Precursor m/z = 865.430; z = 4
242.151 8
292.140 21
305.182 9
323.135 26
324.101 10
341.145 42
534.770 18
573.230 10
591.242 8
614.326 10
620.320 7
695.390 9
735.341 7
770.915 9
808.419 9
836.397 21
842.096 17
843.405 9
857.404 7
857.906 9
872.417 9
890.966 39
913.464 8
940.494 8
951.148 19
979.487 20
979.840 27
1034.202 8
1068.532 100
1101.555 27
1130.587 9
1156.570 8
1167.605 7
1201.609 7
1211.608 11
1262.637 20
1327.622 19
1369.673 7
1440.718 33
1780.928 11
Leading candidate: EAGTYSLNVTYGGHQVPGSPFKVPVHDVTDASK picked at isotope +1 (confidence 0.60) or EAGTYSLN[+0.9840]VTYGGHQVPGSPFKVPVHDVTDASK (confidence 0.15) or EAGTYSLNVTYGGHQ[+0.9840]VPGSPFKVPVHDVTDASK (confidence 0.10)
Matched peaks (top candidate): 305.182 [y(3)], 620.320 [y(6)], 735.341 [y(7)], 872.417 [y(8)], 1068.532 [y(10)], 534.770 [y(10)++], 1167.605 [y(11)], 1780.928 [y(17)], 890.966 [y(17)++], 940.494 [y(18)++], 1101.555 [y(21)++], 1211.608 [y(23)++], 979.487 [y(28)+++], 979.840 [b(28)+++], 341.145 [b(4)-H2O], 591.242 [b(6)-H2O], 614.326 [PGSPFK internal]

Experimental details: The biological material was derived from Homo sapiens. Note that fragmentation was by HCD.